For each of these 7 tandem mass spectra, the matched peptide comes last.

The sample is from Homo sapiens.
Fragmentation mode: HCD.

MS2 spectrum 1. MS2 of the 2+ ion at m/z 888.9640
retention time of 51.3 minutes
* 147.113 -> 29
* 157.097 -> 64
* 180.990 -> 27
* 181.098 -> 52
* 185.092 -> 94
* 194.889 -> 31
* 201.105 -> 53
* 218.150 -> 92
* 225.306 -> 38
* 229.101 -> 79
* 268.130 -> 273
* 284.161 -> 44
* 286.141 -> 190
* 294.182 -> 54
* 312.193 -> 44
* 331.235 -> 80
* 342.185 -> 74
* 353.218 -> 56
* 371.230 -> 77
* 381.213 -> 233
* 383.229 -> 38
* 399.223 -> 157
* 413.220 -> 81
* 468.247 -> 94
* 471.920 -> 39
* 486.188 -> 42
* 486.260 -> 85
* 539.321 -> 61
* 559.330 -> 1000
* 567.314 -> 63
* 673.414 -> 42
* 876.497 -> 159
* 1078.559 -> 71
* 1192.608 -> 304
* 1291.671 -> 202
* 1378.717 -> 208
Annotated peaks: 147.113 = y1 +K, 218.150 = y2 +A, 331.235 = y3 +L, 559.330 = y5 +PM, 876.497 = y8 +GFI, 1078.559 = y10 +SD, 1192.608 = y11 +N, 1291.671 = y12 +V, 1378.717 = y13 +S, 185.092 = b2 +SP, 286.141 = b3 +T, 399.223 = b4 +L, 486.260 = b5 +S, 268.130 = b3-H2O, 381.213 = b4-H2O, 468.247 = b5-H2O, 567.314 = b6-H2O, 157.097 = a2, 371.230 = a4, 201.105 = int PM-CO, 229.101 = int PM, 294.182 = int PTL-H2O, 312.193 = int PTL, 342.185 = int IPM, 413.220 = int PMLA
Leading candidate: SPTLSVNSDGFIPMLAK (0.99)
Molecular formula: C79H129N19O25S
Stretches of unproven order: S1-P2, S8-D9, G10-I12, P13-M14

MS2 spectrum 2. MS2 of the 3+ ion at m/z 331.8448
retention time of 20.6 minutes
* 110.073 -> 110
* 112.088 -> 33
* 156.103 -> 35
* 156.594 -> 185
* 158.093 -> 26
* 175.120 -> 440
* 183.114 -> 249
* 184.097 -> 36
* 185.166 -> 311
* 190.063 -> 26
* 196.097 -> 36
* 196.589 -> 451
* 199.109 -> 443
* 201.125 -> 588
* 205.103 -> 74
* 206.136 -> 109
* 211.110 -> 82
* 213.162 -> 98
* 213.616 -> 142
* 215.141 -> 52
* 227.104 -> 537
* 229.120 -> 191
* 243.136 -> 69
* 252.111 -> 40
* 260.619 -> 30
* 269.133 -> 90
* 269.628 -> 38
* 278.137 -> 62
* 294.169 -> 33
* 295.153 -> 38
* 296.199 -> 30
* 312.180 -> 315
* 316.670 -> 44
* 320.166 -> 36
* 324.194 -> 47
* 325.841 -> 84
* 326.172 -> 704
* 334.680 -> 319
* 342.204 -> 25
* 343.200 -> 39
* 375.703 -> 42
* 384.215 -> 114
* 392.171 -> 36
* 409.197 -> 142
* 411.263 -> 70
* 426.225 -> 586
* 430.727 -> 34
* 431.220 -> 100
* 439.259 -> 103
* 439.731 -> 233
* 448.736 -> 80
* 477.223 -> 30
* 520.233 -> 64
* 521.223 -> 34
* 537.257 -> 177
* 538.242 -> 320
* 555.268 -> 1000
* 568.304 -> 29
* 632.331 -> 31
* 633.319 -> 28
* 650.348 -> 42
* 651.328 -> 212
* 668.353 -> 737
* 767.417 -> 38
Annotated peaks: 175.120 = y1 +R, 312.180 = y2 +H, 156.594 = y2(2+), 426.225 = y3 +N, 213.616 = y3(2+), 555.268 = y4 +E, 278.137 = y4(2+), 668.353 = y5 +I, 334.680 = y5(2+), 767.417 = y6 +V, 384.215 = y6(2+), 448.736 = y7(2+) +E, 227.104 = b2 +PE, 326.172 = b3 +V, 439.259 = b4 +I, 568.304 = b5 +E, 158.093 = y1-NH3, 294.169 = y2-H2O, 295.153 = y2-NH3, 409.197 = y3-NH3, 205.103 = y3-NH3(2+), 537.257 = y4-H2O, 538.242 = y4-NH3, 269.133 = y4-H2O(2+), 650.348 = y5-H2O, 651.328 = y5-NH3, 375.703 = y6-NH3(2+), 439.731 = y7-H2O(2+), 199.109 = a2, 411.263 = a4, 325.841 = precursor-H2O(3+), 185.166 = int VI-CO, 201.125 = int EV-CO, 211.110 = int EV-H2O, 213.162 = int VI, 215.141 = int IE-CO, 229.120 = int EV, 243.136 = int IE, 252.111 = int NH, 324.194 = int EVI-H2O, 342.204 = int EVI, 110.073 = imm. H, 112.088 = imm. R-NH3
Leading candidate: PEVIENHR (0.99)
Molecular formula: C42H68N14O14
Stretches of unproven order: none

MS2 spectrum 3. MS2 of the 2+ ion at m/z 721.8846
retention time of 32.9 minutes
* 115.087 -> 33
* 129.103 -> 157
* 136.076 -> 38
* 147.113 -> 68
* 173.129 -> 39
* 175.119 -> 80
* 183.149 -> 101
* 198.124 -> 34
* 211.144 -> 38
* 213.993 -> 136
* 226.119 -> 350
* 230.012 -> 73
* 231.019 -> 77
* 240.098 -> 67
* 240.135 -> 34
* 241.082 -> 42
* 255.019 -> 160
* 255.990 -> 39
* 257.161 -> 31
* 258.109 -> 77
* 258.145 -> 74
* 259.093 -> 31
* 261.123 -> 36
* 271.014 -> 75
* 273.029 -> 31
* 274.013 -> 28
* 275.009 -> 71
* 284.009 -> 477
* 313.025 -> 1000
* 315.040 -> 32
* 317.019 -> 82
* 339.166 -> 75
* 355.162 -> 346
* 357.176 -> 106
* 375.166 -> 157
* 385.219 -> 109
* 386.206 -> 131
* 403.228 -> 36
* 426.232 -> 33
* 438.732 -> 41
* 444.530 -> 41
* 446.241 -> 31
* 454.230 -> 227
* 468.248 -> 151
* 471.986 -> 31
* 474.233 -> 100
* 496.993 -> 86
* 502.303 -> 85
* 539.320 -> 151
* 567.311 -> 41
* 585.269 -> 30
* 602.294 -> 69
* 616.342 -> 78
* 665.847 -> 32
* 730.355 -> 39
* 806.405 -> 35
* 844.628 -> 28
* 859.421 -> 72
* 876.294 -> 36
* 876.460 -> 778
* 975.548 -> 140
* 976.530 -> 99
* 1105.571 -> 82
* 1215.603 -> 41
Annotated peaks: 147.113 = y1 +K, 403.228 = y3 +QQ, 502.303 = y4 +V, 616.342 = y5 +N, 876.460 = y7 +PY, 438.732 = y7(2+), 211.144 = b2 +LP, 468.248 = b4 +QE, 567.311 = b5 +V, 129.103 = y1-H2O, 257.161 = y2-H2O, 258.145 = y2-NH3, 385.219 = y3-H2O, 386.206 = y3-NH3, 1215.603 = y10-NH3, 183.149 = a2, 539.320 = a5, 339.166 = int QEV-H2O, 355.162 = int PQE, 357.176 = int QEV, 375.166 = int PYN, 454.230 = int PQEV, 474.233 = int VPYN, 602.294 = int PYNVQ, 730.355 = int PYNVQQ, 136.076 = imm. Y
Leading candidate: LPQEVPYNVQQK (0.99)
Molecular formula: C65H103N17O20
Stretches of unproven order: L1-P2, Q3-E4, P6-Y7

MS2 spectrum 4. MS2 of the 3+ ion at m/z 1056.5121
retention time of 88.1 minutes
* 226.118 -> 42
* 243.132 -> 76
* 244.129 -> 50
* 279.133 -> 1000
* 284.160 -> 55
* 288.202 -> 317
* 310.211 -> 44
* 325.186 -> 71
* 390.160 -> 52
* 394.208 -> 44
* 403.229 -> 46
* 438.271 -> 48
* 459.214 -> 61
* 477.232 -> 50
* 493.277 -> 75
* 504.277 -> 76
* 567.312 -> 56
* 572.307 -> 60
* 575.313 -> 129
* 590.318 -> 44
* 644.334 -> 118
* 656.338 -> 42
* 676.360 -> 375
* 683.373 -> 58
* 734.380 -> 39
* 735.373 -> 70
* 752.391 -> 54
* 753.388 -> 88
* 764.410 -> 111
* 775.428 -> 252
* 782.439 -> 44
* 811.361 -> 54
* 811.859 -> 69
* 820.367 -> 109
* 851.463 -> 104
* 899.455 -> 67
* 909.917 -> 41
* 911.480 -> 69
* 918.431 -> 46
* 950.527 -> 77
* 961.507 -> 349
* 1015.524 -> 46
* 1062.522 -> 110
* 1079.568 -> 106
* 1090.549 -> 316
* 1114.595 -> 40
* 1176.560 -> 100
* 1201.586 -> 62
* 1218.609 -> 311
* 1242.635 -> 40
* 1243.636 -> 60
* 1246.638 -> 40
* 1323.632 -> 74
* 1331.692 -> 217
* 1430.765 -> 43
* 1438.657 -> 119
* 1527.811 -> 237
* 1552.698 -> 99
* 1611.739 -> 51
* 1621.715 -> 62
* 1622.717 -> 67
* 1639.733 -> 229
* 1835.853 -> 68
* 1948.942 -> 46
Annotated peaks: 288.202 = y2 +IR, 403.229 = y3 +D, 504.277 = y4 +T, 575.313 = y5 +A, 676.360 = y6 +T, 775.428 = y7 +V, 961.507 = y8 +W, 1090.549 = y9 +E, 1218.609 = y10 +Q, 1331.692 = y11 +L, 1430.765 = y12 +V, 1527.811 = y13 +P, 764.410 = y13(2+), 644.334 = b6, 899.455 = b9 +PSA, 1062.522 = b10 +Y, 1176.560 = b11 +N, 1323.632 = b12 +F, 1438.657 = b13 +D, 1552.698 = b14 +N, 1639.733 = b15 +S, 820.367 = b15(2+), 1835.853 = b17 +PV, 918.431 = b17(2+), 1948.942 = b18 +L, 244.129 = y4-NH3(2+), 1201.586 = y10-NH3, 284.160 = b3-H2O, 1621.715 = b15-H2O, 1622.717 = b15-NH3, 811.361 = b15-H2O(2+), 811.859 = b15-NH3(2+), 909.917 = b17-NH3(2+), 1611.739 = a15, 243.132 = int LE, 310.211 = int PVL, 438.271 = int PVLQ, 567.312 = int PVLQE, 753.388 = int PVLQEW
Leading candidate: STLEGRPSAYNFDNSPVLQEWVTATDIR selected as M+1 (0.90)
Molecular formula: C139H212N38O47
Stretches of unproven order: S1-R6, P7-A9, I27-R28

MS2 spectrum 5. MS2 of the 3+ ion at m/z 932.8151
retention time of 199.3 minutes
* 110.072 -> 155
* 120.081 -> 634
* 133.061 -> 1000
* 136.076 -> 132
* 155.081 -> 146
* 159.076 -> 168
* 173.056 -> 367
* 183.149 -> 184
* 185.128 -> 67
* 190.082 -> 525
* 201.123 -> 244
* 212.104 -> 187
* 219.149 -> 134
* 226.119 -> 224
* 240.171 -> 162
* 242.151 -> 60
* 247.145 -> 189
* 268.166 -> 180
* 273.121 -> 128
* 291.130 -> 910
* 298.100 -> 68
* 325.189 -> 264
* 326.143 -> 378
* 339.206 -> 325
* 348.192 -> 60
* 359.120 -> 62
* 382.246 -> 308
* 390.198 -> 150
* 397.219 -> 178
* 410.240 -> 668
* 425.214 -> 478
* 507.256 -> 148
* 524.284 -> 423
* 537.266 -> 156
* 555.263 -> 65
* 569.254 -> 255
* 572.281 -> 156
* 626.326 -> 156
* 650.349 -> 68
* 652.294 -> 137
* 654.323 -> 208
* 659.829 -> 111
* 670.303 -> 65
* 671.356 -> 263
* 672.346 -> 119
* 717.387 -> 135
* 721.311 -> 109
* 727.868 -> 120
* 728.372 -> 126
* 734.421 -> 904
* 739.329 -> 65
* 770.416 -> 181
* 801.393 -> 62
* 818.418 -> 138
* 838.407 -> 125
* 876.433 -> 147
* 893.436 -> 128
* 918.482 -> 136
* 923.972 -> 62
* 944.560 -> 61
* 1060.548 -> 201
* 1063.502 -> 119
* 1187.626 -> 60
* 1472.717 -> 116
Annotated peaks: 133.061 = y1 +N, 190.082 = y2 +G, 291.130 = y3 +T, 390.198 = y4 +V, 537.266 = y5 +F, 1060.548 = y10, 155.081 = b2 +GP, 268.166 = b3 +I, 339.206 = b4 +A, 410.240 = b5 +A, 734.421 = b8 +PQV, 944.560 = b10 +PL, 173.056 = y2-NH3, 273.121 = y3-H2O, 717.387 = b8-NH3, 240.171 = a3, 382.246 = a5, 159.076 = int TG, 185.128 = int IA, 201.123 = int VT, 212.104 = int PN, 219.149 = int VF-CO, 226.119 = int PQ, 247.145 = int VF, 325.189 = int PQV, 326.143 = int PNN, 348.192 = int FVT, 359.120 = int DGAD, 425.214 = int PNNV, 524.284 = int PNNVV, 569.254 = int PLDGAD, 650.349 = int PQVPLD, 671.356 = int PNNVVF, 120.081 = imm. F
Leading candidate: GPIAAPQVPLDGADTSVFPNNVVFVTGN (0.90)
Molecular formula: C126H194N32O40
Stretches of unproven order: G1-P2, P6-V8, P9-L10, D11-F18, P19-V23

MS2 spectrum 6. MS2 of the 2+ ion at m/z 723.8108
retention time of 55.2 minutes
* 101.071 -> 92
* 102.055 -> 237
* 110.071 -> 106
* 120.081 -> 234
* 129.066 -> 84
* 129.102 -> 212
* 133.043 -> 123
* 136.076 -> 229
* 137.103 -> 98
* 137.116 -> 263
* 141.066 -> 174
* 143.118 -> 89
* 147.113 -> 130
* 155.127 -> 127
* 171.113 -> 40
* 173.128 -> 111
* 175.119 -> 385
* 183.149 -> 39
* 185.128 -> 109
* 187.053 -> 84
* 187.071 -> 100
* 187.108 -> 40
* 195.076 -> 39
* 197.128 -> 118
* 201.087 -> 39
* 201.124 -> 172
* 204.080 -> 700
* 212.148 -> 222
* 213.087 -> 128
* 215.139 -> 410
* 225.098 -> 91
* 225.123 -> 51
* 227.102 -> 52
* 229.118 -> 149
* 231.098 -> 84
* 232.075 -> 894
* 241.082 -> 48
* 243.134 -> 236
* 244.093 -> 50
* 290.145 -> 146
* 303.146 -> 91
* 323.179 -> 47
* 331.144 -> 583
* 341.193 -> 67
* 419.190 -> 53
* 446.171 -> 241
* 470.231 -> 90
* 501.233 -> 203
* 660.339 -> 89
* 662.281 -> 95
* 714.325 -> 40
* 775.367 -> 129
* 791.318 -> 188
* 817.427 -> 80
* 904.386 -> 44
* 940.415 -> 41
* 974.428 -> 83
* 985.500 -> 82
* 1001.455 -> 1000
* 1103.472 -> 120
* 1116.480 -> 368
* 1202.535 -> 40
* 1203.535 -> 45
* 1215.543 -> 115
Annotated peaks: 175.119 = y1 +R, 290.145 = y2 +D, 419.190 = y3 +E, 662.281 = y5 +NE, 791.318 = y6 +E, 1001.455 = y8 +PI, 501.233 = y8(2+), 1116.480 = y9 +D, 1215.543 = y10 +V, 232.075 = b2 +C[+57.0215]A, 331.144 = b3 +V, 446.171 = b4 +D, 133.043 = a1, 204.080 = a2, 303.146 = a3, 143.118 = int AV-CO, 171.113 = int AV, 213.087 = int DP, 215.139 = int IE-CO, 225.123 = int IE-H2O, 243.134 = int IE, 244.093 = int EN, 102.055 = imm. E
Leading candidate: C[+57.0215]AVDPIENEEDR (0.99)
Molecular formula: C57H91N17O25S
Stretches of unproven order: C1-A2, P5-I6, N8-E9

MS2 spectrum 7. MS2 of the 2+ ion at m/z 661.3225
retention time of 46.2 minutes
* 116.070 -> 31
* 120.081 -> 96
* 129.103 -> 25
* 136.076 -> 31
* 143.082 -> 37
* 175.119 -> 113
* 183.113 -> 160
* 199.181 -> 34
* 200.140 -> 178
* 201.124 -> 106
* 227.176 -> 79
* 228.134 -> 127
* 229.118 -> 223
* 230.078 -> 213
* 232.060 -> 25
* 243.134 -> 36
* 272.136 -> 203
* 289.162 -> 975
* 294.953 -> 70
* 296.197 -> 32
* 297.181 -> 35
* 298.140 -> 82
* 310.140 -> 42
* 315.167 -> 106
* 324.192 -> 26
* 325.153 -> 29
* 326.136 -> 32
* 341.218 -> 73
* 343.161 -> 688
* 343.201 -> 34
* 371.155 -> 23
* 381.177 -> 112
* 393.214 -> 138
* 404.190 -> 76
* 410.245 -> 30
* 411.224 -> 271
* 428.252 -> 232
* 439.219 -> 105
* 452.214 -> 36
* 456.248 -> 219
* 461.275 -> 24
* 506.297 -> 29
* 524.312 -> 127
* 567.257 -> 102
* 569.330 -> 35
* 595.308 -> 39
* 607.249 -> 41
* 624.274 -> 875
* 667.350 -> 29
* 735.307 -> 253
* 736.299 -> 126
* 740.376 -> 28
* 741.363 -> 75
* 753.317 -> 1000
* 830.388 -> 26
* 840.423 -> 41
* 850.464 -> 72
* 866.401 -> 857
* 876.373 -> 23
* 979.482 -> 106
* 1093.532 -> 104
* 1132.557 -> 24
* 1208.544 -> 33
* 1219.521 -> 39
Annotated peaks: 175.119 = y1 +R, 289.162 = y2 +N, 404.190 = y3 +D, 567.257 = y4 +Y, 624.274 = y5 +G, 753.317 = y6 +E, 866.401 = y7 +L, 979.482 = y8 +L, 1093.532 = y9 +N, 1208.544 = y10 +D, 229.118 = b2 +LD, 343.161 = b3 +N, 456.248 = b4 +L, 569.330 = b5 +L, 272.136 = y2-NH3, 607.249 = y5-NH3, 735.307 = y6-H2O, 325.153 = b3-H2O, 326.136 = b3-NH3, 439.219 = b4-NH3, 201.124 = a2, 315.167 = a3, 428.252 = a4, 199.181 = int LL-CO, 200.140 = int NL-CO, 227.176 = int LL, 228.134 = int NL, 230.078 = int DN, 243.134 = int LE, 341.218 = int NLL, 136.076 = imm. Y
Leading candidate: LDNLLEGYDNR (0.99)
Molecular formula: C56H88N16O21
Stretches of unproven order: none